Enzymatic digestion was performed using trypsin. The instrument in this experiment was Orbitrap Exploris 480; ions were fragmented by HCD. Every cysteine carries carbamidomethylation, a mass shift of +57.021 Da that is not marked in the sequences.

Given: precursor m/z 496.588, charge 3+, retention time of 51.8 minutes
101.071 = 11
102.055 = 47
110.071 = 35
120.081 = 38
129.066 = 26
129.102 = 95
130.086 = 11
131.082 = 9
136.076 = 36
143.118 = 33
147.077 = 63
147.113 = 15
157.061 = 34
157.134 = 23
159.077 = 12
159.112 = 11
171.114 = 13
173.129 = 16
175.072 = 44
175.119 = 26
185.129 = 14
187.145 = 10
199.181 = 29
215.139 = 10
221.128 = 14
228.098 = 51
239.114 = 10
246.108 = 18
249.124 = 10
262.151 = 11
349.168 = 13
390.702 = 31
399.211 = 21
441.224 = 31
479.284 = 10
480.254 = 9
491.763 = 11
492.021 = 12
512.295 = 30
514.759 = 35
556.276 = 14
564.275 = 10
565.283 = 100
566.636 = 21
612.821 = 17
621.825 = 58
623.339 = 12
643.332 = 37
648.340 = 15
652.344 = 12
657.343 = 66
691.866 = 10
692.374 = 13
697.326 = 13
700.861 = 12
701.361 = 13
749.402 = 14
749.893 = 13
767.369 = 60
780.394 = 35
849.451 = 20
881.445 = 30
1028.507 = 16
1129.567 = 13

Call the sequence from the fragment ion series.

The precursor sits at m/z 496.588 with charge 3+, so the neutral mass is 1486.742 Da.

y series, C-terminal residue first, counted from water plus a proton (19.018):
y1 175.119: +156.101 = R
y2 262.151: +87.032 = S
y3 399.211: +137.060 = H
y4 512.295: +113.084 = L/I
y5 643.332: +131.037 = M
y6 780.394: +137.062 = H
y7 881.445: +101.051 = T
y8 1028.507: +147.062 = F
y9 1129.567: +101.060 = T
Difference between MH+ and the last y ion: 358.18 = residues left unassigned

b series | from N-terminus | start H+ (1.007):
b2 175.072: +174.065 = possibly S + S
b3 246.108: +71.036 = A

Between the cleavages of b 246.108 and y 1129.567, by the precursor mass: 113.08 = L/I

The steps fix <gap 174.065>ALTFTHMLHSR, where a mass stands for residues that they leave open. L = Leu or Ile.

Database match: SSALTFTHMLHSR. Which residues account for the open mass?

The gap of 174.065 is SS, calculated 174.064.
The whole peptide comes to 1486.735 Da, against 1486.742 measured.

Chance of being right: 0.99
Annotated peaks:
| m/z | ion |
|---|---|
| 175.12 | y1 +R |
| 262.15 | y2 +S |
| 399.21 | y3 +H |
| 512.30 | y4 +L |
| 643.33 | y5 +M |
| 780.39 | y6 +H |
| 390.70 | y6²⁺ |
| 881.45 | y7 +T |
| 441.22 | y7²⁺ |
| 1028.51 | y8 +F |
| 514.76 | y8²⁺ |
| 1129.57 | y9 +T |
| 565.28 | y9²⁺ |
| 621.83 | y10²⁺ +L |
| 657.34 | y11²⁺ +A |
| 700.86 | y12²⁺ +S |
| 175.07 | b2 +SS |
| 246.11 | b3 +A |
| 556.28 | y9-H2O²⁺ |
| 612.82 | y10-H2O²⁺ |
| 648.34 | y11-H2O²⁺ |
| 157.06 | b2-H2O |
| 228.10 | b3-H2O |
| 147.08 | a2 |
| 131.08 | internal-SA-CO |
| 157.13 | internal-AL-CO |
| 159.08 | internal-SA |
| 185.13 | internal-AL |
| 187.15 | internal-LT-CO |
| 215.14 | internal-LT |
| 221.13 | internal-TF-CO |
| 239.11 | internal-TH |
| 249.12 | internal-TF |
| 110.07 | immonium H |
| 120.08 | immonium F |
| 701.36 | y12²⁺ isotope |